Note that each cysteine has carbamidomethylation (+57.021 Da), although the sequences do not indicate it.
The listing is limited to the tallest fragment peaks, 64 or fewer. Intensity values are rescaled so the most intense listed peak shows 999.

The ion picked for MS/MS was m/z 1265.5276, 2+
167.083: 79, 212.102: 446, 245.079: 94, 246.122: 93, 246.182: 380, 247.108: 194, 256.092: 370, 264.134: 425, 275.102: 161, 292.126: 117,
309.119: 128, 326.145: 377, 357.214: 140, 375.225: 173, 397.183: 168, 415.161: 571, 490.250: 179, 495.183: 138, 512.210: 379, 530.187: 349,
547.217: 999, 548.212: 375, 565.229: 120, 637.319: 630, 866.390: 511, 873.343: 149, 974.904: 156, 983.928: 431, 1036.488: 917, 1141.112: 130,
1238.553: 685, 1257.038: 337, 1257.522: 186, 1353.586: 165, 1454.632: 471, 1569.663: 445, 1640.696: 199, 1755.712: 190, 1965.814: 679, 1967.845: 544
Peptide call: QYGTDPNNADTDSDGLNDFDEVK, almost certain, 99%
PTMs: none
Calculated monoisotopic mass: 2529.0415 Da
Mass error: -0.4 ppm
Bond coverage: 13 of 22
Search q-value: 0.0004
Order taken from the database: Q1-Y2, G3-D5, P6-N8, S13-D14, G15-L16, N17-D18, V22-K23
Matched peaks:
| m/z | ion |
|---|---|
| 212.102 | internal-PN |
| 245.079 | internal-DE |
| 246.182 | y(2) |
| 264.134 | a(2) |
| 275.102 | b(2)-NH3 |
| 292.126 | b(2) |
| 326.145 | internal-PNN |
| 357.214 | y(3)-H2O |
| 375.225 | y(3) |
| 397.183 | internal-PNNA |
| 415.161 | internal-NNAD |
| 490.250 | y(4) |
| 512.210 | internal-PNNAD |
| 547.217 | b(5)-H2O |
| 565.229 | b(5) |
| 637.319 | y(5) |
| 866.390 | y(7) |
| 873.343 | b(8)-NH3 |
| 974.904 | y(18)-NH3++ |
| 1036.488 | y(9) |
| 1238.553 | y(11) |
| 1353.586 | y(12) |
| 1454.632 | y(13) |
| 1569.663 | y(14) |
| 1640.696 | y(15) |
| 1965.814 | y(18) |

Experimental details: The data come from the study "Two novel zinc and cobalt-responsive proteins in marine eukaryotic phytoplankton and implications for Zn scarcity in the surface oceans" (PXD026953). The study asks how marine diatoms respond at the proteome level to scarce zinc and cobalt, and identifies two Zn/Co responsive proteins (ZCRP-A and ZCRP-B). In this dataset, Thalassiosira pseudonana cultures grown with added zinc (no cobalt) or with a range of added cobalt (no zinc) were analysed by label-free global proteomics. Log-phase biomass pooled from duplicate cultures; SDS/HEPES lysis, DTT/iodoacetamide, magnetic bead (SP3-like) cleanup, overnight trypsin digestion; reverse-phase LC-MS/MS on a Q Exactive, technical triplicate injections, spectral counting. Conditions of this sample: organism: Thalassiosira pseudonana; strain: CCMP1335; material: whole cells; treatment: cobalt added (no zinc); time: log phase; medium: EDTA-buffered trace metal seawater medium. Peptides were generated by digestion with trypsin. The measurements were made on Q Exactive.